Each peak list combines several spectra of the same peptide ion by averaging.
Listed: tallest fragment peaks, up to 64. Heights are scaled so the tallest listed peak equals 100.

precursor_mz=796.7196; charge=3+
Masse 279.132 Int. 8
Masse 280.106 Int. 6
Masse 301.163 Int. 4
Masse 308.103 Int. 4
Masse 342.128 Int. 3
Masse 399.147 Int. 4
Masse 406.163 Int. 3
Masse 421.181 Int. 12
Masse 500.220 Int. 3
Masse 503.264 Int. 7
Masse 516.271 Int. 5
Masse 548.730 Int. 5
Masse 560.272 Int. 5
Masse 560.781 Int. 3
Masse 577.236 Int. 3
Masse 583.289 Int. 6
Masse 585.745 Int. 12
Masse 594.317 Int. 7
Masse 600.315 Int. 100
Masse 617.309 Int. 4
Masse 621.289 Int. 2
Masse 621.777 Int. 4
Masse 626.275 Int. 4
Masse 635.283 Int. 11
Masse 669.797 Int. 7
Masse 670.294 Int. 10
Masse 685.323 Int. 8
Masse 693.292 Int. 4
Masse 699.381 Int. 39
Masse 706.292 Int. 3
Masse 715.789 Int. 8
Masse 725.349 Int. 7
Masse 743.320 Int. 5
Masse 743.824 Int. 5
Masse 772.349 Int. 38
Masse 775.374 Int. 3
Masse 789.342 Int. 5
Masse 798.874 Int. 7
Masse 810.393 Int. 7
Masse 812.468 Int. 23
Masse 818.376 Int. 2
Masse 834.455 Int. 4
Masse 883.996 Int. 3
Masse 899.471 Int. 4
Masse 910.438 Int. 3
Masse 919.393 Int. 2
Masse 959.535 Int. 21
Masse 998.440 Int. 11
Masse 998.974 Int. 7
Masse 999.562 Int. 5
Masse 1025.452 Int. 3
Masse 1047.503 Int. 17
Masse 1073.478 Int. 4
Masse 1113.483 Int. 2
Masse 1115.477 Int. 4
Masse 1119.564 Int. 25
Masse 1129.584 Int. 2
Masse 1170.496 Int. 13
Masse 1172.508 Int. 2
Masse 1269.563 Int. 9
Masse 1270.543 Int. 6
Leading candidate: LPFANGGN(deam)PEDGVC(cam)FLVPAAWR
P(correct): 50%
Close rivals: LPFAN(deam)GGNPEDGVC(cam)FLVPAAWR, 40%
These differ only in where the modification sits.
What each peak is for the first candidate: 280.11 -> int(C(cam)F-CO); 308.10 -> int(C(cam)F); 342.13 -> int(N(deam)PE); 399.15 -> int(GN(deam)PE); 421.18 -> int(C(cam)FL); 503.26 -> y4; 560.27 -> y9^2+; 560.78 -> y9^2+ isotope; 583.29 -> b6-NH3; 600.32 -> b6; 699.38 -> y6; 772.35 -> b8; 812.47 -> y7; 959.54 -> y8; 998.44 -> b10; 1113.48 -> b11; 1119.56 -> y9; 1170.50 -> b12; 1269.56 -> b13

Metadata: The analysed material came from Zea mays. Peptides were fragmented with CID.